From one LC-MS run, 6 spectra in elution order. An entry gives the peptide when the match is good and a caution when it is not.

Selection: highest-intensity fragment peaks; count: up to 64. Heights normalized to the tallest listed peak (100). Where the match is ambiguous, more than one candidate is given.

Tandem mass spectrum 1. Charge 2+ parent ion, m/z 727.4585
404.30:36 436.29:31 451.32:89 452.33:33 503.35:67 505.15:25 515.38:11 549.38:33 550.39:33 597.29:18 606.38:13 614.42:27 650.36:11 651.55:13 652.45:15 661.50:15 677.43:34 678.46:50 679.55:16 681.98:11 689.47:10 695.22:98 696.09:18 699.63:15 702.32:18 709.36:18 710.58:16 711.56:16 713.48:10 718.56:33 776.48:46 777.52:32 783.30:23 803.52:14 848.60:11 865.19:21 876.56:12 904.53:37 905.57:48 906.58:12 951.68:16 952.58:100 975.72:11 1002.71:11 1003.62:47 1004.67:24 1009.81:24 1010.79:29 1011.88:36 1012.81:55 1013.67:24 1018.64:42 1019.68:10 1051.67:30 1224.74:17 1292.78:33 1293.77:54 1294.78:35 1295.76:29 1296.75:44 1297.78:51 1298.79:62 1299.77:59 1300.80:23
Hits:
1) [TMTpro]-MLGAVQVK[TMTpro] (prob. 0.99)
Chemical formula: C53[13C]14H118N12[15N]4O16S; Calculated monoisotopic mass: 1452.8984 Da; Cleavages seen: 7 of 7; Residues the ladder does not order: none
Marked peaks: y1 at 451.32; y3 at 678.46; y6 at 905.57; b7 at 1003.62; b5 at 776.48; y7 at 1018.64; b6 at 904.53; b4 at 677.43; b2 at 549.38; prec-H2O 2+ at 718.56; y1 iso1 at 452.33; y4 at 777.52; b1 at 436.29; b7 iso1 at 1004.67; y3 iso1 at 679.55; y3-NH3 at 661.50; b3 at 606.38; y6 iso1 at 906.58; a6 at 876.56; y5 at 848.60; y7 iso1 at 1019.68

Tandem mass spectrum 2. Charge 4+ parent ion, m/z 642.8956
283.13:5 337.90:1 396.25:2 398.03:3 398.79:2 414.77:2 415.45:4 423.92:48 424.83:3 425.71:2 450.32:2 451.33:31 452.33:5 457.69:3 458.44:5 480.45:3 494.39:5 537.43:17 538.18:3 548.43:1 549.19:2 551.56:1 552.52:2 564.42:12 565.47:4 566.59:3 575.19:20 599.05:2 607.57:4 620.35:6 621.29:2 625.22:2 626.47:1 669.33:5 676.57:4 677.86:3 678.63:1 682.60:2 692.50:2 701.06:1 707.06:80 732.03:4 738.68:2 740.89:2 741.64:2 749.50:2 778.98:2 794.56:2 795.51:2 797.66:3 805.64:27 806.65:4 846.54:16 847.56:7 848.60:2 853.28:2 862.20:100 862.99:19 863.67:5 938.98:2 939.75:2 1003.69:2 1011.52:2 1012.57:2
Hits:
1) [TMTpro]-LK[TMTpro]PQYLEELPGQLK[TMTpro] (prob. 0.99)
Chemical formula: C101[13C]21H201N21[15N]6O31; Calculated monoisotopic mass: 2567.5508 Da; Cleavages seen: 7 of 13; Residues the ladder does not order: L1-L6
Marked peaks: b9 2+ at 862.20; y5 2+ at 423.92; y1 at 451.33; b8 2+ at 805.64; y5 at 846.54; y2 at 564.42; y5 iso1 at 847.56; y1 iso1 at 452.33; y2 iso1 at 565.47; b6 2+ at 676.57; y6 2+ at 480.45; y4 at 749.50; y3 at 692.50

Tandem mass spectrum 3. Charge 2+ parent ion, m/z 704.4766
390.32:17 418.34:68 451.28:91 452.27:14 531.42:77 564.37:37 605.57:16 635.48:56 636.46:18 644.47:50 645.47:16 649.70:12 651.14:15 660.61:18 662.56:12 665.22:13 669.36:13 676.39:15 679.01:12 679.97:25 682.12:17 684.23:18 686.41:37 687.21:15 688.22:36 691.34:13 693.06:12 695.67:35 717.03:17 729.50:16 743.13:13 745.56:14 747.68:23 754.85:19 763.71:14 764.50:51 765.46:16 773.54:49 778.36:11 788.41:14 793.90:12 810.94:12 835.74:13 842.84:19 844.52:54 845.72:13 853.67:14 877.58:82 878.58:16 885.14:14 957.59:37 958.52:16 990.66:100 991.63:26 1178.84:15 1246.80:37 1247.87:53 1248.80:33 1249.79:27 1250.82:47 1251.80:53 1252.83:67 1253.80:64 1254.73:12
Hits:
1) [TMTpro]-LILEALK[TMTpro] (prob. 0.80)
2) [TMTpro]-LLIEALK[TMTpro] (prob. 0.20)
These differ only by I and L, which have the same mass.
Marked peaks (best match): y6 at 990.66; y1 at 451.28; y5 at 877.58; b2 at 531.42; b1 at 418.34; y3 at 635.48; b5 at 844.52; y4 at 764.50; b3 at 644.47; b4 at 773.54; b6 at 957.59; y2 at 564.37; prec-H2O 2+ at 695.67; y6 iso1 at 991.63; y3 iso1 at 636.46; a1 at 390.32; b6 iso1 at 958.52; y5 iso1 at 878.58; y4 iso1 at 765.46; b3 iso1 at 645.47; y1 iso1 at 452.27; a4 at 745.56; b5 iso1 at 845.72

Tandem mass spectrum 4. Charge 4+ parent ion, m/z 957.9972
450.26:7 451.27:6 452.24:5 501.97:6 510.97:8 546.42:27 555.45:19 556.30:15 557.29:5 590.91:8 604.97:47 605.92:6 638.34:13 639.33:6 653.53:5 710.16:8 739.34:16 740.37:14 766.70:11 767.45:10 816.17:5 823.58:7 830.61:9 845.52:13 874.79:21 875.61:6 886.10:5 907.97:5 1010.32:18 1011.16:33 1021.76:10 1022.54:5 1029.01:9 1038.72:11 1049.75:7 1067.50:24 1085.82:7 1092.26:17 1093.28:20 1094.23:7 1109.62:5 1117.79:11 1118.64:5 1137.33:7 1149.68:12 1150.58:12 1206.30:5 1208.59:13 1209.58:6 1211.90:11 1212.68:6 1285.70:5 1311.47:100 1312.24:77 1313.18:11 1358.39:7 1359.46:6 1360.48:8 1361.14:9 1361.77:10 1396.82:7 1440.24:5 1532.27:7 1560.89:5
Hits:
1) [TMTpro]-HNPGGPSSAVPLLLSYFQGPEAGPVHLFTTYDR (prob. 0.99)
Chemical formula: C170[13C]7H263N43[15N]2O50; Calculated monoisotopic mass: 3827.9596 Da; Cleavages seen: 8 of 32; Residues the ladder does not order: H1-S8, P11-L12, Y16-Q18, G19-R33
Marked peaks: y23 2+ at 1311.47; b10 2+ at 604.97; y23 3+ at 874.79; y19 2+ at 1093.28; b9 2+ at 555.45; a5 at 739.34; b10 at 1208.59; y5-NH3 at 638.34; y20 2+ at 1149.68; b13 2+ or y20 3+ at 766.70; b8 at 1038.72; b17 2+ or y28 3+ at 1021.76; y15 2+ at 830.61; y24 2+ at 1361.14; b12 2+ or b4 at 710.16; y18 2+ at 1049.75; b18 2+ at 1085.82; y5-NH3 iso1 at 639.33; b10 iso1 at 1209.58; y21 2+ at 1206.30; b9 at 1109.62

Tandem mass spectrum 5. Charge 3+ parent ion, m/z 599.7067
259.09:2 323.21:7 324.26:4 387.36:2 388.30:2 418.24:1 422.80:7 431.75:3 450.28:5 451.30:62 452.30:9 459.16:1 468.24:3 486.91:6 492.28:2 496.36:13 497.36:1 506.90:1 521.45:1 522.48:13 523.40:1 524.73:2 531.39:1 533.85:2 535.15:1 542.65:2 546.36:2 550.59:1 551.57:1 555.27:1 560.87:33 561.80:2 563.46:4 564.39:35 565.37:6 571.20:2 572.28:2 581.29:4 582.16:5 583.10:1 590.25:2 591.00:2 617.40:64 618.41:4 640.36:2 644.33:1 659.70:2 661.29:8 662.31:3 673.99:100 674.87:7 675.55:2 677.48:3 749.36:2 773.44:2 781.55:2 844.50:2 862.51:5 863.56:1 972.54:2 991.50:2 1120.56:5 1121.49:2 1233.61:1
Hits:
1) [TMTpro]-LLMSLEELIK[TMTpro] (prob. 0.99)
Chemical formula: C70[13C]14H147N13[15N]4O22S; Calculated monoisotopic mass: 1796.0978 Da; Cleavages seen: 6 of 9; Residues the ladder does not order: L1-S4
Marked peaks: b9 2+ at 673.99; b8 2+ at 617.40; y1 at 451.30; y2 at 564.39; b7 2+ at 560.87; b6 2+ at 496.36; y1 iso1 at 452.30; b5-H2O 2+ at 422.80; y2 iso1 at 565.37; b7 at 1120.56; b5 at 862.51; b5 2+ at 431.75; y3 at 677.48; y5 2+ at 468.24; b4 at 749.36; y6 2+ at 524.73; y2-H2O at 546.36; b7 iso1 at 1121.49; b5 iso1 at 863.56

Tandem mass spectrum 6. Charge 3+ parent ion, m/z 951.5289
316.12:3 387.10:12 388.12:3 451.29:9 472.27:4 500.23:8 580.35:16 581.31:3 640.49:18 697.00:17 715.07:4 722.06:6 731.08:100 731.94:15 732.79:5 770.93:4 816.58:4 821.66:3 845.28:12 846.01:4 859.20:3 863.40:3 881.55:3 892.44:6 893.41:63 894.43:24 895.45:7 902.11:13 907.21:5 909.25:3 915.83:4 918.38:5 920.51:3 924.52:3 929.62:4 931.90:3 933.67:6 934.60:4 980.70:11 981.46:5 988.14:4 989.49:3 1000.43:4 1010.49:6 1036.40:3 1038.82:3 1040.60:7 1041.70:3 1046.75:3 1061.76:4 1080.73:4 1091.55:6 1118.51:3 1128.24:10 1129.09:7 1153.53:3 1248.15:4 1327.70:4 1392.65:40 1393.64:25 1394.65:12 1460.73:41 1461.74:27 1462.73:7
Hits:
1) [TMTpro]-IC[Carbamidomethyl]MAIPAM[Oxidation]AIPPLIMDTLEK[TMTpro] (prob. 0.90)
Chemical formula: C115[13C]14H220N24[15N]4O34S4; Calculated monoisotopic mass: 2851.5581 Da; Cleavages seen: 9 of 19; Residues the ladder does not order: I1-I5, A7-A9, P11-L13, M15-T17
Marked peaks: y10 2+ at 731.08; b5 at 893.41; y10 at 1460.73; b10 at 1392.65; y10 iso1 at 1461.74; b10 iso1 at 1393.64; b5 iso1 at 894.43; b9 2+ at 640.49; b10 2+ at 697.00; y2 at 580.35; y15 2+ at 980.70; b18-H2O 2+ at 1128.24; y1 at 451.29; y6 at 1040.60; y5-NH3 at 892.44; b14 2+ at 907.21; b17 2+ at 1080.73; y2 iso1 at 581.31; y6 iso1 at 1041.70; y14 2+ at 931.90; y7 at 1153.53

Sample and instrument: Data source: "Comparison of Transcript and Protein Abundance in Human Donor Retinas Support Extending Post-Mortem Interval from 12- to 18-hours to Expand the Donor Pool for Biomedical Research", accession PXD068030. The sample was prepared from Homo sapiens. Conditions of this sample: material: retina (macular punch inferior to fovea); mixed in multiplex: post-mortem interval 12 h and 18 h, 7 donors; fraction: high pH fraction 34% acetonitrile. The digestion used trypsin. MS/MS on Orbitrap Eclipse, fragmentation by CID. Fragment m/z values are accurate only to about 0.5.